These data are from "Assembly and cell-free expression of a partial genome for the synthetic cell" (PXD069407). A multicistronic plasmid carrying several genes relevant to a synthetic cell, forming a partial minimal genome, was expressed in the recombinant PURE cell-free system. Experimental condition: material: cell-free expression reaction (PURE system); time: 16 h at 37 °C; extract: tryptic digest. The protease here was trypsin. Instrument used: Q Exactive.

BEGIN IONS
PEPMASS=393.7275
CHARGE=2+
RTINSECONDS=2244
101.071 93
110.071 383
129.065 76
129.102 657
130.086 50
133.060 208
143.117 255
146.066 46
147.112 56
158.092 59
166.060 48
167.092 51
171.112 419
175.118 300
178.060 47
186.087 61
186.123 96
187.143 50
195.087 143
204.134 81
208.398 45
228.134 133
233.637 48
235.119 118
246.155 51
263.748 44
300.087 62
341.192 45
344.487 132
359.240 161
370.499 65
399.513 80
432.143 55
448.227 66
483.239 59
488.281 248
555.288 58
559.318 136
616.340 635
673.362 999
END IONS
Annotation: 101.071 = int. GA-CO; 129.065 = int. GA; 143.117 = a2; 158.092 = y1-NH3; 171.112 = b2; 175.118 = y1; 186.087 = int. GGA; 228.134 = b3; 246.155 = y2; 359.240 = y3; 488.281 = y4; 559.318 = y5; 616.340 = y6; 673.362 = y7
Putative IDs:
1) LGGAEIAR: very strong, 99%
Calculated mass: 785.4396 Da | Precursor error: +1.1 ppm | Bonds covered: 7 of 7 | Precursor neutral mass: 785.440 Da